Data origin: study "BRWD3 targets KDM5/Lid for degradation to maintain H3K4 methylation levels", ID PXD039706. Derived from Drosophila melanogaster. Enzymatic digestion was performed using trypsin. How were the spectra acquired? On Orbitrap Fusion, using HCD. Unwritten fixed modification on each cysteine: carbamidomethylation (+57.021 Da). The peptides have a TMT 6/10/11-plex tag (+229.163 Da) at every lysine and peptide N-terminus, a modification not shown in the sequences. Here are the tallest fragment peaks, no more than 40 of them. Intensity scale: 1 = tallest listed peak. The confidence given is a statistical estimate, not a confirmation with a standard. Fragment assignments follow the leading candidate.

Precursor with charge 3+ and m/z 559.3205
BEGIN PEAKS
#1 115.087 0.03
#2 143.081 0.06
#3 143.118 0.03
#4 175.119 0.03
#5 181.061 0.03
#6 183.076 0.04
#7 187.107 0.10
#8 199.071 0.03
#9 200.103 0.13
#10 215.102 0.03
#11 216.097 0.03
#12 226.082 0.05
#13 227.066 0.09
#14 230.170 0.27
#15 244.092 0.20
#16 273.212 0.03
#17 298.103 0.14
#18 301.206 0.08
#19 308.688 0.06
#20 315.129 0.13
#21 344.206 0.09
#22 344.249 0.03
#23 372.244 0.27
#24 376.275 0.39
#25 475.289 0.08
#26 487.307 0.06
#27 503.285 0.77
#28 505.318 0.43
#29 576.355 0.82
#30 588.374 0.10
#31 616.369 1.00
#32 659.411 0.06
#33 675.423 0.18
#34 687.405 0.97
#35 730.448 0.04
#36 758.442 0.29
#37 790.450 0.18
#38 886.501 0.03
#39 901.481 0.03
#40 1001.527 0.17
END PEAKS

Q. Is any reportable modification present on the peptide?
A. Modifications to report: none.

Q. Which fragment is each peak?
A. 376.275 is y1 +K, 505.318 is y2 +E, 576.355 is y3 +A, 675.423 is y4 +V, 790.450 is y5 +D, 301.206 is b1 +A, 372.244 is b2 +A, 503.285 is b3 +M, 616.369 is b4 +L, 687.405 is b5 +A, 758.442 is b6 +A, 886.501 is b7 +Q, 1001.527 is b8 +D, 487.307 is y2-H2O, 901.481 is y6-NH3, 273.212 is a1, 344.249 is a2, 475.289 is a3, 588.374 is a4, 659.411 is a5, 730.448 is a6, 115.087 is int(AA-CO), 143.081 is int(AA), 187.107 is int(DV-CO), 200.103 is int(AQ), 215.102 is int(DV), 216.097 is int(QD-CO), 244.092 is int(QD), 315.129 is int(AQD), 230.170 is cleaved tag

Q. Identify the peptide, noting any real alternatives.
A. AAMLAAQDVAEK
Reliability: firm, 99%
Runners-up: nothing close